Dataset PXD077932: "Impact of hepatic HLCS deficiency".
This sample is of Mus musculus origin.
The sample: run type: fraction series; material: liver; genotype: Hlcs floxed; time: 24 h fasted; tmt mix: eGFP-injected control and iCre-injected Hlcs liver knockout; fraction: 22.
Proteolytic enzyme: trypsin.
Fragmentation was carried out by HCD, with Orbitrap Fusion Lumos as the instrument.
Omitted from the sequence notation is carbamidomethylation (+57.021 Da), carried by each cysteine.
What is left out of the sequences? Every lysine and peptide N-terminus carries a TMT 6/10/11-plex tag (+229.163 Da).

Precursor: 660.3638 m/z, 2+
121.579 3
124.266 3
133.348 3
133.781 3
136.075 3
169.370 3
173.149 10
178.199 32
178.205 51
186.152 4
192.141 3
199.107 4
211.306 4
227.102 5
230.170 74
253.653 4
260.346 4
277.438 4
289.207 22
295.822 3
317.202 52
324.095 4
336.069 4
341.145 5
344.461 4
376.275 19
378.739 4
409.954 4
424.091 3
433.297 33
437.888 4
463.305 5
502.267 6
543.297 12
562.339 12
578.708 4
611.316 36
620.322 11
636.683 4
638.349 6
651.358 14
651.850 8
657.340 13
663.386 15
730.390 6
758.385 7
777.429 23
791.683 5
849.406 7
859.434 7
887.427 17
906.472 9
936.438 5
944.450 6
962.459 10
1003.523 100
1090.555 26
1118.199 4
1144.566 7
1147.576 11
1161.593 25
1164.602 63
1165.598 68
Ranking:
#1 SPENTEGK: 0.99
PTMs: only the fixed ones
Intensity explained: 49%
Cleavages seen: 7 of 7
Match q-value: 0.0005
From protein: High mobility group nucleosome-binding domain-containing protein 3 (Hmgn3, Q9DCB1)
Protein positions: 6-13
Peak annotations: 1003.523 y7, 230.170 whole tag, 317.202 b1, 433.297 y2, 777.429 y5, 289.207 a1, 376.275 y1, 887.427 b6, 663.386 y4, 651.358 prec-H2O^2+, 657.340 b4, 543.297 b3, 562.339 y3, 906.472 y6, 651.850 prec-NH3^2+, 859.434 a6, 758.385 b5, 944.450 b7, 502.267 y7^2+, 730.390 a5, 341.145 internal PEN